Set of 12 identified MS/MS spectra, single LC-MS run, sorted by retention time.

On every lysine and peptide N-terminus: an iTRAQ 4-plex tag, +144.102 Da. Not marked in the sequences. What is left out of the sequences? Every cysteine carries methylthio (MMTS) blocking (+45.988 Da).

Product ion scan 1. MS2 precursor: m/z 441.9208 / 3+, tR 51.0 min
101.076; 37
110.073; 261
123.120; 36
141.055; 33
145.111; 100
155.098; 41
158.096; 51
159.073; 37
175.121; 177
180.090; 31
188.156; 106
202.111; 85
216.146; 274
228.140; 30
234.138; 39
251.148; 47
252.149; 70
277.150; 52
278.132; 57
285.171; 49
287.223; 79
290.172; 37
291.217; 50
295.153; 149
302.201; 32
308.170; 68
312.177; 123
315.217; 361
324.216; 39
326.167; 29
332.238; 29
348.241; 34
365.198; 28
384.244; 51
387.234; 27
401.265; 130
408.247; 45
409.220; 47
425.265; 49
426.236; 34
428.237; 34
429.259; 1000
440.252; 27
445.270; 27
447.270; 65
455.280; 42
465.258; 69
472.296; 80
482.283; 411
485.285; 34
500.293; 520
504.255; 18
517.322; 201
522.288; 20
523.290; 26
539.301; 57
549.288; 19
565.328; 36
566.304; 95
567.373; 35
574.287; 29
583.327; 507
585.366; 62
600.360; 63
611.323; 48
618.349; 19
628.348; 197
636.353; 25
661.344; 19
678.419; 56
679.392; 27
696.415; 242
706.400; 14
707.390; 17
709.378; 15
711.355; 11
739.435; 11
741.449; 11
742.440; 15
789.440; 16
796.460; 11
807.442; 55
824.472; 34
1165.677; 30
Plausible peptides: {"AVNAQLTGLHR": "high, 99%"}
Identified fragments: b3 = 429.259, b4 = 500.293, y5 = 583.327, y4 = 482.283, b2 = 315.217, b1 = 216.146, immonium H = 110.073, y6 = 696.415, b5 = 628.348, y1 = 175.121, y2-NH3 = 295.153, a3 = 401.265, y2 = 312.177, y5-NH3 = 566.304, a4 = 472.296, a2 = 287.223, y4-NH3 = 465.258, int. GLH = 308.170, a5 = 600.360, y7-NH3 = 807.442, y3 = 425.265, b5-NH3 = 611.323, int. LH = 251.148, int. TGLH = 409.220, y5-H2O = 565.328, y7 = 824.472, y6-NH3 = 679.392, b6 = 741.449

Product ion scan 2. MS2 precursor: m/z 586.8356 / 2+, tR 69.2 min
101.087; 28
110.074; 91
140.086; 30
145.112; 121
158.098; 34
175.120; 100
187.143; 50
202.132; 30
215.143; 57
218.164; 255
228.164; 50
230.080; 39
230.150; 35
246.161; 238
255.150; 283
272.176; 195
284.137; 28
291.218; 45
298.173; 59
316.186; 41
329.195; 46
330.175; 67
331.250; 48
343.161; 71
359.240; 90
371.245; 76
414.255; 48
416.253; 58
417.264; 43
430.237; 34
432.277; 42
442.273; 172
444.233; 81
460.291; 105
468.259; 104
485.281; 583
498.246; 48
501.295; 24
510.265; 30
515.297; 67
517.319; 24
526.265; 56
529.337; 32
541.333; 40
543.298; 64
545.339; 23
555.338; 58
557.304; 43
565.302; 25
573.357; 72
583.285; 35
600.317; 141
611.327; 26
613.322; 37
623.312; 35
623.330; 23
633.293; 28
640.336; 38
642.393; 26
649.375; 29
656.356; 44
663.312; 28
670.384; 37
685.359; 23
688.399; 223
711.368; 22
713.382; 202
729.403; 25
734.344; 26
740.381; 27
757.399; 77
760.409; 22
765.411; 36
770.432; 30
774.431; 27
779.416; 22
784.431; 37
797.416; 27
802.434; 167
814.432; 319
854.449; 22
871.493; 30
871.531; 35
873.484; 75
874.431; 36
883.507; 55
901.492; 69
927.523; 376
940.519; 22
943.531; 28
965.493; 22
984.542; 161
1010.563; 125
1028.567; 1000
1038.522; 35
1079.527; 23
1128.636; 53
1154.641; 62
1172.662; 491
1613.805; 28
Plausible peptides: {"TLTLDNVPR": "high, 99%"}
Identified fragments: y4 = 485.281, y8 = 927.523, y7 = 814.432, y2-NH3 = 255.150, a1 = 218.164, b1 = 246.161, b5 = 688.399, y6 = 713.382, y2 = 272.176, b3-H2O = 442.273, b6 = 802.434, y5 = 600.317, b3 = 460.291, y4-NH3 = 468.259, y1 = 175.120, b2 = 359.240, y3 = 371.245, int. LDN = 343.161, b7-H2O = 883.507, a2 = 331.250, b6-H2O = 784.431, b5-H2O = 670.384, y5-NH3 = 583.285, y7-NH3 = 797.416

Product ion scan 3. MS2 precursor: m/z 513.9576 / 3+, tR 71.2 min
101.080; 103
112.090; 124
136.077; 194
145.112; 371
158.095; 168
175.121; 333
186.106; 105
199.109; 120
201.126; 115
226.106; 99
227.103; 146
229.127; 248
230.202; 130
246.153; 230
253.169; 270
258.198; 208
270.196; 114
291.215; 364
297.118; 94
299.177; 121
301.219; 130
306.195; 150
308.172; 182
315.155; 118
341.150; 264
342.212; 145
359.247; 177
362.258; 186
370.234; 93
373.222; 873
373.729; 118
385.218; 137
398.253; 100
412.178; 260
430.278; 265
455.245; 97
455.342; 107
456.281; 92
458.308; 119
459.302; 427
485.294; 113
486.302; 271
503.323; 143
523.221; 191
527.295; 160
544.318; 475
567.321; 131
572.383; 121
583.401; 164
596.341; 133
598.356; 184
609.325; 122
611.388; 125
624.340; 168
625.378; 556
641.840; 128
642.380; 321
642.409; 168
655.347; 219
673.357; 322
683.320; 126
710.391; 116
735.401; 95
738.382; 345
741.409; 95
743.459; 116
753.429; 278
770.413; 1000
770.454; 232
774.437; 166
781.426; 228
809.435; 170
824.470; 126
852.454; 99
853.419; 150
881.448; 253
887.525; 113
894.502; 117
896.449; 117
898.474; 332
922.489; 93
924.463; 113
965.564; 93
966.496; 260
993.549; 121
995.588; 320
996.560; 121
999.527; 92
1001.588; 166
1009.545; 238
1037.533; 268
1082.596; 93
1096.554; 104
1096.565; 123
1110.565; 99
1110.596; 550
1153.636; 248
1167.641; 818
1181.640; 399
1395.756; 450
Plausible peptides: {"LDLRQPENAIAR": "high, 99%"}
Identified fragments: y7 = 770.413, b2 = 373.222, y10 = 1167.641, b4-NH3 = 625.378, b8 = 1110.596, y5 = 544.318, b9 = 1181.640, y1 = 175.121, y8 = 898.474, y6 = 673.357, b5-NH3 = 753.429, b3 = 486.302, y9-NH3 = 1037.533, y4 = 430.278, int. PENA = 412.178, y8-NH3 = 881.448, a9 = 1153.636, y2-NH3 = 229.127, b5 = 770.454, y2 = 246.153, y6-H2O = 655.347, b1 = 258.198, y3 = 359.247, y1-NH3 = 158.095, b4 = 642.409, y5-NH3 = 527.295, int. PE = 227.103, y3-NH3 = 342.212, int. DLR = 385.218, a1 = 230.202, y11 2+ = 641.840, b7 = 996.560, int. PE-CO = 199.109, a3 = 458.308, int. LRQ = 398.253

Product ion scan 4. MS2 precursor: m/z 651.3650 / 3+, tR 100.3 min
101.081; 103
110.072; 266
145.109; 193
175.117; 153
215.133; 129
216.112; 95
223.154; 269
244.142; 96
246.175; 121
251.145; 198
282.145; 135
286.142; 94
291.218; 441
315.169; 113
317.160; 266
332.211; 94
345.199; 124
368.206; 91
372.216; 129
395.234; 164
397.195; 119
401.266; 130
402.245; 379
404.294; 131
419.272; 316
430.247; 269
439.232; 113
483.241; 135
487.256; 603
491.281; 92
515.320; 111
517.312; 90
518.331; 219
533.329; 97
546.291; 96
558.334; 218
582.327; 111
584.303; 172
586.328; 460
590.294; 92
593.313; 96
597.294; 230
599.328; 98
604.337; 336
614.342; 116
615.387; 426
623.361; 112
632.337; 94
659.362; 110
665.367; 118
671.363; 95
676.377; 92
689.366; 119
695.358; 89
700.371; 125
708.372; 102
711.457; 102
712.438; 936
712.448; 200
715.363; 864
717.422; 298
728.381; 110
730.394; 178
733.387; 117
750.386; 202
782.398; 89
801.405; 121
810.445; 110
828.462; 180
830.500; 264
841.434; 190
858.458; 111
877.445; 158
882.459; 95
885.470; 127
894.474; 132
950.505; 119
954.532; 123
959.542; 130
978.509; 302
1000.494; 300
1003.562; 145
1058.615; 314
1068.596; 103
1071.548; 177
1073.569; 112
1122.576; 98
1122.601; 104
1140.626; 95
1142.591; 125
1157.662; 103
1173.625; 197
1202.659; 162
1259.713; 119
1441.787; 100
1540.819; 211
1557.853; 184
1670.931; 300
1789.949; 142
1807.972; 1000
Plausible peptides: {"HIVERDVEILSQTLR": "high, 99%"}
Identified fragments: y5-H2O = 586.328, y5 = 604.337, y9 = 1058.615, y14 = 1670.931, y6 = 717.422, immonium H = 110.072, y7 = 830.500, y13-NH3 = 1540.819, y10 = 1173.625, tag ion = 145.109, y13 = 1557.853, b6-NH3 = 877.445, y1 = 175.117, b6 = 894.474, y8 = 959.542, y3-NH3 = 372.216, y11 2+ = 665.367, b6-NH3 2+ = 439.232, b4 = 623.361, b8 = 1122.601, y4 = 517.312

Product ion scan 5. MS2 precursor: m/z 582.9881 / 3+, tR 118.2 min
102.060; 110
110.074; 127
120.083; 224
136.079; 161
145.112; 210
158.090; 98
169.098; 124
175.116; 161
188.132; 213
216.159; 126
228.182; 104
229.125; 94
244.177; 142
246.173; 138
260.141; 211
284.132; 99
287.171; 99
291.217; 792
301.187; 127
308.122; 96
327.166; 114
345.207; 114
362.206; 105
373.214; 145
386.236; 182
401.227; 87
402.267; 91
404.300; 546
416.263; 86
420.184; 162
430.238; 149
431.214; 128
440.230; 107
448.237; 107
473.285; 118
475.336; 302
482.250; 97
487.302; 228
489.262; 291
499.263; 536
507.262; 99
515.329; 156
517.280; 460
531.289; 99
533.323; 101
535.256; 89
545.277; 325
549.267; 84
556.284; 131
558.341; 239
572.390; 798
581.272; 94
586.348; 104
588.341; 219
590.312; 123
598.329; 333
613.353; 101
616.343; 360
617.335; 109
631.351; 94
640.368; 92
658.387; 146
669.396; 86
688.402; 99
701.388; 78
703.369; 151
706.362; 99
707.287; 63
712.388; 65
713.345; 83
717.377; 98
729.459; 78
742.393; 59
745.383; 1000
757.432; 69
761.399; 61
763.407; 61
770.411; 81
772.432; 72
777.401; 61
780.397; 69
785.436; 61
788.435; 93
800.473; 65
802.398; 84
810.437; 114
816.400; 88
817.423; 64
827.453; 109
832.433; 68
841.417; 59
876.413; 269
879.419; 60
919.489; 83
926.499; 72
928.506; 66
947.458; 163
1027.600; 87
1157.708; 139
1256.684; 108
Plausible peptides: {"DLGSVEMALDPAIK": "high, 99%"}
Identified fragments: b6 = 745.383, y4 = 572.390, y1 = 291.217, y2 = 404.300, b4-H2O = 499.263, b4 = 517.280, b5 = 616.343, b5-H2O = 598.329, y3 = 475.336, b7 = 876.413, b1 = 260.141, b8 = 947.458, b3 = 430.238, b2 = 373.214, y5-H2O = 669.396

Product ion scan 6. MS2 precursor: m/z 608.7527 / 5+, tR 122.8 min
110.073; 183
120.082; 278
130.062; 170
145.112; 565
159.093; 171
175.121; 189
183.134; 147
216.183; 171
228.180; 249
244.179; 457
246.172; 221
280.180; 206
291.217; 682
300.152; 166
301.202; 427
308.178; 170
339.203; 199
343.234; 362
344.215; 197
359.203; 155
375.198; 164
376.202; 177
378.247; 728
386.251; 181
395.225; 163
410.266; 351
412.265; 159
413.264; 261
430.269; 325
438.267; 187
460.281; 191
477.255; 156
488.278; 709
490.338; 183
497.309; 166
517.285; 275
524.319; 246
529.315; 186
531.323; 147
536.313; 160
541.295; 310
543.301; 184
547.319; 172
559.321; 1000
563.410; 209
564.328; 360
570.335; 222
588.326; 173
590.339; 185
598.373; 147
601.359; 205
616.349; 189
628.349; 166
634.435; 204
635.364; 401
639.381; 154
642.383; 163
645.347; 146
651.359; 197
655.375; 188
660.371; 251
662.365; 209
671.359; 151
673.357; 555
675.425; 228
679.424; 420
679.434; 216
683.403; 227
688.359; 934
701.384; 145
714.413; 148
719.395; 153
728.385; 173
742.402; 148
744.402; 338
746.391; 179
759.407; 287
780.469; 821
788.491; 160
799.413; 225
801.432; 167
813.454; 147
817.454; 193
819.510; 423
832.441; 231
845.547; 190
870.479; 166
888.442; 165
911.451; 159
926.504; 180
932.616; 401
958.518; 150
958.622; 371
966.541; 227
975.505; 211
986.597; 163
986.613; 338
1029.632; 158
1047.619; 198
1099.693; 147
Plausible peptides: {"VVSEEIGM[Oxidation]KLESTTLADLGQAKK": "fairly high, 90%"}
Identified fragments: b4 = 559.321, b5 = 688.359, y1 = 291.217, b1 = 244.179, y6 = 932.616, y5 2+ = 410.266, a5 = 660.371, y7 2+ = 524.319, y2 = 563.410, a1 = 216.183, b6 = 801.432, b3-H2O = 412.265, y7-H2O = 1029.632, a4 = 531.323

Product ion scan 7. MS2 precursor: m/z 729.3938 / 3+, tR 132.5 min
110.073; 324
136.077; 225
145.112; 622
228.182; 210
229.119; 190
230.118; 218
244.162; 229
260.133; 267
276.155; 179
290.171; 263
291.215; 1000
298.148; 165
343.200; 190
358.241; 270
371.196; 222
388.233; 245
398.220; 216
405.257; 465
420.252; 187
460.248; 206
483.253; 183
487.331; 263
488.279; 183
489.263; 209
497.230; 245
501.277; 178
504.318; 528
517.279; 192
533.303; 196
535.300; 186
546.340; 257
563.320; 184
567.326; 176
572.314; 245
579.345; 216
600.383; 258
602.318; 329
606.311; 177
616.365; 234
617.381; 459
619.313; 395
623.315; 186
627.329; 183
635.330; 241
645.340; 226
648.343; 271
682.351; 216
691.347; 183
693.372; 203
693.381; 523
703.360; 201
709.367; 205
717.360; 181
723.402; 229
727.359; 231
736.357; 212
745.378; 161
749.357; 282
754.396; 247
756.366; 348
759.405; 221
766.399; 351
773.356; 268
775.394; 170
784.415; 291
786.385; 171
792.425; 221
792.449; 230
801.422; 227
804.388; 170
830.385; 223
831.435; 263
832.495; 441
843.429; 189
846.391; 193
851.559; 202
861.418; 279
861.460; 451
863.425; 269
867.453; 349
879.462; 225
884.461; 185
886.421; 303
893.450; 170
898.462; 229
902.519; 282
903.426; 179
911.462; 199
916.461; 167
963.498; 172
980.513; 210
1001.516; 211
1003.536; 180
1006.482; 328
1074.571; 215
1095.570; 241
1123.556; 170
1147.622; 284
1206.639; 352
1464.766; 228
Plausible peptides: {"VPTHNVSLVDLTCIVNK": "high, 99%"}
Identified fragments: y1 = 291.215, y3 = 504.318, b5 = 693.381, y2 = 405.257, b7-H2O = 861.460, b10 = 1206.639, y5 = 766.399, y6 = 867.453, immonium H = 110.073, y16 3+ = 648.343, b4 2+ = 290.171, y4-NH3 = 600.383, y2-NH3 = 388.233, y8 = 1095.570, b6 = 792.449, prec-H2O 3+ = 723.402, b4 = 579.345, b8-NH3 2+ = 488.279, y7-NH3 = 963.498

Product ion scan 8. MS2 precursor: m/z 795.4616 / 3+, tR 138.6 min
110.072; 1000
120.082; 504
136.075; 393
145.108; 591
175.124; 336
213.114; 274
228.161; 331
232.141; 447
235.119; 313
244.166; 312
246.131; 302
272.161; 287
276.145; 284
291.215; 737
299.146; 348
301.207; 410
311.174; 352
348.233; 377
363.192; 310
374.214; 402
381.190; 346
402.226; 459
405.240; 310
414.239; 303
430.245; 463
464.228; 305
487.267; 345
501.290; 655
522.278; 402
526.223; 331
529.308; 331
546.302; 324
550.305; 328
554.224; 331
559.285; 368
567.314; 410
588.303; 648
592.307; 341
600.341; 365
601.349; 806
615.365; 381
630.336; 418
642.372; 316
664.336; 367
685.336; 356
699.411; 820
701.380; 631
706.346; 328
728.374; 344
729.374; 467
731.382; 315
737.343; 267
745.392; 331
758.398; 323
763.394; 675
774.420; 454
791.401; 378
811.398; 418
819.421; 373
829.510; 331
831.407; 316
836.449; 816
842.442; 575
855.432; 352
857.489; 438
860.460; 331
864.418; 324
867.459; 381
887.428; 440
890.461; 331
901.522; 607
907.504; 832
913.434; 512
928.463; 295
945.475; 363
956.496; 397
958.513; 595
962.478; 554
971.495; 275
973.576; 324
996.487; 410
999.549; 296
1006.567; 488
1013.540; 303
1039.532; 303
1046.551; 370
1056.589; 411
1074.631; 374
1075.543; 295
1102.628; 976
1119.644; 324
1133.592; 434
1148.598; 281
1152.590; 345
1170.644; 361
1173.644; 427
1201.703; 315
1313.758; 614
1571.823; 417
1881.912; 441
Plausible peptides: {"SLNEIKEVLVAHGLTLGM[Oxidation]R": "fairly high, 90%"}
Identified fragments: immonium H = 110.072, b7 = 1102.628, y9-CH4SO = 907.504, y7-CH4SO = 699.411, b8 2+ = 601.349, y7 = 763.394, b4 = 588.303, b5 = 701.380, tag ion = 145.108, y10-CH4SO = 1006.567, b1 = 232.141, a7 = 1074.631, y5-CH4SO = 529.308, y7-H2O = 745.392, b6 = 973.576, b8 = 1201.703, y9 = 971.495

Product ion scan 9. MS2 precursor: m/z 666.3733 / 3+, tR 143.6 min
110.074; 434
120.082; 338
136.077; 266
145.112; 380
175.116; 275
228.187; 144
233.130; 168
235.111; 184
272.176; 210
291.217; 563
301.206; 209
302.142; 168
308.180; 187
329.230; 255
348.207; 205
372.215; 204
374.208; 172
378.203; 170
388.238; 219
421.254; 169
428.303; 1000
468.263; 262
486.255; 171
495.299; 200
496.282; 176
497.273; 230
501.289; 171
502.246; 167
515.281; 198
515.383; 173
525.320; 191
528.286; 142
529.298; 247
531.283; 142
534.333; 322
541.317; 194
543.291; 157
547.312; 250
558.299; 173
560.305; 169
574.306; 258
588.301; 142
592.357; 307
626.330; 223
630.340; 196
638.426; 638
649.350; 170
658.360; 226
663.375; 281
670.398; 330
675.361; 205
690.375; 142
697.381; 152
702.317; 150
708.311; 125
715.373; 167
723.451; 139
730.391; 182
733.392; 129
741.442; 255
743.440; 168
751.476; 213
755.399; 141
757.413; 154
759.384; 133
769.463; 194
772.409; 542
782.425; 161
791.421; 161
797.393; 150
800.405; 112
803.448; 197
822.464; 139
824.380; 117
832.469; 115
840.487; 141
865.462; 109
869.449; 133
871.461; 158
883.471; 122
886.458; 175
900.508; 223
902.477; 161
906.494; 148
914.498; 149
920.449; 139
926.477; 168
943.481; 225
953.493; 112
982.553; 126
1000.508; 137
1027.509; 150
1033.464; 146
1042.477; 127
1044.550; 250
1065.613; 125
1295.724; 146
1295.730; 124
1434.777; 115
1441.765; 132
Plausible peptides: {"LAVPLLAMTGNPQSTLAR": "high, 99%"}
Identified fragments: b5 = 638.426, y7 = 772.409, y1 = 175.116, b2 = 329.230, y5 = 547.312, y5-H2O = 529.298, y9 = 943.481, y6 = 675.361, y8 = 886.458, y7-NH3 2+ = 378.203, y10-NH3 = 1027.509, y7-NH3 = 755.399, y8-NH3 = 869.449

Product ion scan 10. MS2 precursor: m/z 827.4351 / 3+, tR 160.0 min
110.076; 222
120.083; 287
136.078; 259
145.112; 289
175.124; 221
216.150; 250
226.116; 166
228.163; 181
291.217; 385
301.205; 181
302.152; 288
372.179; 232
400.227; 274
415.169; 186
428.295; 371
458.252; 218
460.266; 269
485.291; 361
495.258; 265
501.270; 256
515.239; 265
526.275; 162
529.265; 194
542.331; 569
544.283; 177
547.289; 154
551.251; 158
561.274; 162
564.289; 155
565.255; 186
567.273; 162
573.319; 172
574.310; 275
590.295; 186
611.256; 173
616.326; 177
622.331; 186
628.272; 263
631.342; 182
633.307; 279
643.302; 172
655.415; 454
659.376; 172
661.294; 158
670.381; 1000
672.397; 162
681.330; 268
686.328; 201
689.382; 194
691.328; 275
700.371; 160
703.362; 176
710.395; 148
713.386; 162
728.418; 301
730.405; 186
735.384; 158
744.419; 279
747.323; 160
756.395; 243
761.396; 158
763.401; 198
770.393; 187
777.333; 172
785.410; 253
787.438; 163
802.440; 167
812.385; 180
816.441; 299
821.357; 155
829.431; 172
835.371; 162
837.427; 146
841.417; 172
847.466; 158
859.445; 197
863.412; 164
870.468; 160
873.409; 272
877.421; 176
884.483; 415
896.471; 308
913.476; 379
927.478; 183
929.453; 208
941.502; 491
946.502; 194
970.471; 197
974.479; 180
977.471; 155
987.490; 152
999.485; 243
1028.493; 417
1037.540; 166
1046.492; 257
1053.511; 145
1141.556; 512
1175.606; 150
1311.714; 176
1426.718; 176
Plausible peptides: {"ALVGGIGDGGIDGIIDQDPLGLDR": "fairly high, 90%"}
Identified fragments: y6 = 670.381, b5 = 542.331, y10 = 1141.556, b10 = 941.502, b6 = 655.415, y9 = 1028.493, b9 = 884.483, y8 = 913.476, b3 = 428.295, y7 = 785.410, b1 = 216.150, y14 2+ = 770.393, y12 = 1311.714, y13 = 1426.718, y14-H2O 2+ = 761.396

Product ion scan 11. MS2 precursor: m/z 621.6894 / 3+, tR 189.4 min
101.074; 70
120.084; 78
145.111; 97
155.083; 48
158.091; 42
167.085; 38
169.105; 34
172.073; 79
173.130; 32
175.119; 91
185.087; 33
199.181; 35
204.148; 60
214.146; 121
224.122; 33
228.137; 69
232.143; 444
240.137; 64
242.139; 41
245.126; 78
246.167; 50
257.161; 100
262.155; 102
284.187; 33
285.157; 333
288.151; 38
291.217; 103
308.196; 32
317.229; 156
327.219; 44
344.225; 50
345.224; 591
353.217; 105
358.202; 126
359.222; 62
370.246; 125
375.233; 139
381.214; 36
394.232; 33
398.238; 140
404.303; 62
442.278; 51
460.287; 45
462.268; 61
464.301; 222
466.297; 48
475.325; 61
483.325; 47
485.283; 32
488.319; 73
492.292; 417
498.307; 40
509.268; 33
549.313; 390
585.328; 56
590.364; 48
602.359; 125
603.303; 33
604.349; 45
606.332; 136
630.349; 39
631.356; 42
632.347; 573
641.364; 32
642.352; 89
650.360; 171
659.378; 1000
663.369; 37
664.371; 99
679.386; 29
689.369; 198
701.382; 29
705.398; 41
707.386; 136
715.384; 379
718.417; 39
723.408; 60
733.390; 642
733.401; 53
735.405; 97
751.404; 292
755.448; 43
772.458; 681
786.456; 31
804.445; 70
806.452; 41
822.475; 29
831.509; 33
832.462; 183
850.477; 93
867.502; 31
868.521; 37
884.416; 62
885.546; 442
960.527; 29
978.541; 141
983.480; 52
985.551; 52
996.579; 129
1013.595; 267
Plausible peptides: {"SIFGTTVQLLGNILSR": "high, 99%"}
Identified fragments: y6 = 659.378, y7 = 772.458, b2 = 345.224, b5-H2O = 632.347, b1 = 232.143, y8 = 885.546, b3 = 492.292, b4 = 549.313, int. LGN = 285.157, b6 = 751.404, y9 = 1013.595, a3 = 464.301, b7-H2O = 832.462, b5 = 650.360, a2 = 317.229, b8 = 978.541, int. LLGN = 398.238, y3 = 375.233, y9-NH3 = 996.579, y3-NH3 = 358.202, y5 = 602.359, y2 = 262.155, b7 = 850.477, y1 = 175.119, y6-NH3 = 642.352, int. GN = 172.073, y2-NH3 = 245.126, y4 = 488.319, a1 = 204.148, a6 = 723.408, y5-NH3 = 585.328, b6-H2O = 733.401, b2-H2O = 327.219, y7-NH3 = 755.448, y1-NH3 = 158.091, y9-H2O 2+ = 498.307, y8-NH3 = 868.521, y6-H2O = 641.364, a7 = 822.475, b8-H2O = 960.527

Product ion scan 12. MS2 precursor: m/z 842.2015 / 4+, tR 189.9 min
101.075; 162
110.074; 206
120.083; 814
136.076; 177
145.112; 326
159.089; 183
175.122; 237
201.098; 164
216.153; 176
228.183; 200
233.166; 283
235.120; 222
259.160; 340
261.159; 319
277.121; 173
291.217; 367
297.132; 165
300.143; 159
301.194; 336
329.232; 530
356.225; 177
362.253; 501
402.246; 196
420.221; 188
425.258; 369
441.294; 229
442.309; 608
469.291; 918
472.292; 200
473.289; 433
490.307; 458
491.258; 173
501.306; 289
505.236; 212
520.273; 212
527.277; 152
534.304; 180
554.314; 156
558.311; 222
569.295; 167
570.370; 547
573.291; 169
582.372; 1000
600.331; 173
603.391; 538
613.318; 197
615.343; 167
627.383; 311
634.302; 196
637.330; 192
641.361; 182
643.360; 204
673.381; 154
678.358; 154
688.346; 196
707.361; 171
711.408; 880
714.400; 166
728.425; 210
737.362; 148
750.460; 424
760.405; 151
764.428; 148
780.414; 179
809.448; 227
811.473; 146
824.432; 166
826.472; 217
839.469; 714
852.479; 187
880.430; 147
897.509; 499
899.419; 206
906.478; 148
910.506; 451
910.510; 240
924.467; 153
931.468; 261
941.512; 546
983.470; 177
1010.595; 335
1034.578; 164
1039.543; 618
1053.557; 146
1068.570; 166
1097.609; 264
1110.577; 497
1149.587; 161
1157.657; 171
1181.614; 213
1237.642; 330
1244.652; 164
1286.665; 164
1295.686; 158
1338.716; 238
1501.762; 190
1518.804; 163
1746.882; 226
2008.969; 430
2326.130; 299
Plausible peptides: {"AILQGQADVGFLFDEVYTSASSLIRDHLR": "fairly high, 90%"}
Identified fragments: immonium F = 120.083, b3 = 442.309, b4 = 570.370, b8 = 941.512, b2 = 329.232, y17 = 2008.969, y3 = 425.258, y11-NH3 = 1237.642, b5 = 627.383, y20 = 2326.130, b10 = 1097.609, y16 2+ = 931.468, y12-NH3 = 1338.716, y14 2+ = 809.448, y15 = 1746.882, b7 = 826.472, immonium H = 110.074, y13-NH3 = 1501.762, immonium Y = 136.076, b11 = 1244.652, y13 = 1518.804, y12 2+ = 678.358, b8-NH3 = 924.467

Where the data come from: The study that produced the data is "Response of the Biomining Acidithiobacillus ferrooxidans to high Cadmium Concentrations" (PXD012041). This sample is of Acidithiobacillus ferrooxidans ATCC 53993 origin. The study asks how the biomining acidophile Acidithiobacillus ferrooxidans ATCC 53993 copes with high cadmium concentrations. Cells grown without cadmium, cells adapted to 100 mM CdSO4 and cells given a 60 min shock in 75 mM CdSO4 were compared by iTRAQ 4-plex quantitative proteomics. The three labelled samples were pooled into one mix, which was injected three times as technical replicates. Peptides were produced with trypsin as the protease. These spectra were measured on TripleTOF 5600.